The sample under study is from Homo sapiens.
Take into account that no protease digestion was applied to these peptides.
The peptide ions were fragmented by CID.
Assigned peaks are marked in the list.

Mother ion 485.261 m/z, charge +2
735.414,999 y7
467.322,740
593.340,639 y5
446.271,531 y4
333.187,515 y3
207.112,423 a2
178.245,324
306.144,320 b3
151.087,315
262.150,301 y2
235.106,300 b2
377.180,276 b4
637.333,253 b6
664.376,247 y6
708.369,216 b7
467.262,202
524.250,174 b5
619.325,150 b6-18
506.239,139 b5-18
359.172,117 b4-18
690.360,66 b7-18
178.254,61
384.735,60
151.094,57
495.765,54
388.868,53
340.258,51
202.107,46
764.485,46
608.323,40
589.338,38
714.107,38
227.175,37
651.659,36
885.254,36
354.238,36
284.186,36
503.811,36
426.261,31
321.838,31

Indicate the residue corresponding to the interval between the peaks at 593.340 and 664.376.
The match is alanine (A): gap 71.036, residue mass 71.037.

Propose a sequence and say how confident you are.
SFAAFLASR, probability 99%

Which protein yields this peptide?
Major facilitator superfamily domain-containing protein 10 (MFSD10, Q14728), residues 139 to 147.

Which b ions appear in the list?
b2, b3, b4, b5, b6 and b7.

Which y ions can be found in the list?
y2, y3, y4, y5, y6 and y7.